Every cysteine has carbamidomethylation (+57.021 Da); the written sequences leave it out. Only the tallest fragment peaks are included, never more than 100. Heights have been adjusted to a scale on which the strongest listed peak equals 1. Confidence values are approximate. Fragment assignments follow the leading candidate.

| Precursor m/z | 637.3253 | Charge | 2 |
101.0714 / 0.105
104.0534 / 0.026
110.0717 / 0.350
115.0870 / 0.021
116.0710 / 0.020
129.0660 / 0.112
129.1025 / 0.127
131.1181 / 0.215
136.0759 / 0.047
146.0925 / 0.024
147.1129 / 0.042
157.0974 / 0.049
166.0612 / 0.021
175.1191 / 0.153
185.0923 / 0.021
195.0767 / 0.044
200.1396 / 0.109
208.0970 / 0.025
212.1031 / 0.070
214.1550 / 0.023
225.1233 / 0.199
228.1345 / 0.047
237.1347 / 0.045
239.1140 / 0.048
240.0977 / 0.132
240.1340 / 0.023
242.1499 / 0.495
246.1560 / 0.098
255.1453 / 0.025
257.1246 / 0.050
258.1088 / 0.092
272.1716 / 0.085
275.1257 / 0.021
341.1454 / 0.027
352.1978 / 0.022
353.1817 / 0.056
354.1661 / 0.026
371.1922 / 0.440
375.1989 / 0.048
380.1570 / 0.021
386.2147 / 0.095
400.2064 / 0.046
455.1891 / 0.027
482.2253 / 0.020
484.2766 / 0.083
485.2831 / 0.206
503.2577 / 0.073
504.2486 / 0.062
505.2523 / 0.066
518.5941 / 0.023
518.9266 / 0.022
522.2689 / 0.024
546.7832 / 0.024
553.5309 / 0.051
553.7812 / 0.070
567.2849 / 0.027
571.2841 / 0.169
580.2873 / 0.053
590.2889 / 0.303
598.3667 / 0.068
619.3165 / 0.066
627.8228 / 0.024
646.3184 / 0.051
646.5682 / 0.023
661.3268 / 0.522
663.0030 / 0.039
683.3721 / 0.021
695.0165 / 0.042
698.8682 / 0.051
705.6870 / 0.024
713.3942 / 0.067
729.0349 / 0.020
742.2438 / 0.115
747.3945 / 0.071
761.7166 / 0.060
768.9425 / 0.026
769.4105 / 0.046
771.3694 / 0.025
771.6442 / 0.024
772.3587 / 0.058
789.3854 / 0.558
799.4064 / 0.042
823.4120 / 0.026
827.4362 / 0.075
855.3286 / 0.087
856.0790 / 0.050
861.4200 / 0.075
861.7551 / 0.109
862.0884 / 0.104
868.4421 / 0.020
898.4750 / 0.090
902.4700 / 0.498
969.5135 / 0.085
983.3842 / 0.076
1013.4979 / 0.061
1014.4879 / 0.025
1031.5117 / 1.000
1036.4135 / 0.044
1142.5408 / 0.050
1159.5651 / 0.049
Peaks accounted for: 175.1191 is y1, 246.1560 is y2, 375.1989 is y3, 503.2577 is y4, 590.2889 is y5, 661.3268 is y6, 789.3854 is y7, 902.4700 is y8, 1031.5117 is y9, 1159.5651 is y10, 580.2873 is y10²⁺, 242.1499 is b2, 371.1922 is b3, 484.2766 is b4, 683.3721 is b6, 771.3694 is y7-H2O, 772.3587 is y7-NH3, 1013.4979 is y9-H2O, 1014.4879 is y9-NH3, 1142.5408 is y10-NH3, 571.2841 is y10-H2O²⁺, 225.1233 is b2-NH3, 353.1817 is b3-H2O, 354.1661 is b3-NH3, 214.1550 is a2, 627.8228 is p-H2O²⁺, 240.0977 is internal QE-H2O, 258.1088 is internal QE, 101.0714 is Imm-Q
Assignment: IQELQASQEAR with an M+1 precursor, fairly confident, 90%
Mods: none
Intensity explained: 57%
Bond coverage: 10 of 10
Protein: Mitotic spindle assembly checkpoint protein MAD1 (MAD1L1, Q9Y6D9)

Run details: Taxon: Homo sapiens. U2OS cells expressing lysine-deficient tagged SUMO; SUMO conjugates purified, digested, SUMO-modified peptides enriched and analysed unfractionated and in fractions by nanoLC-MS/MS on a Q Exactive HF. Experimental condition: strain: U2OS; material: cells; method: Q Exactive HF. Proteins were subjected to digestion with trypsin. For these spectra the fragmentation method was HCD.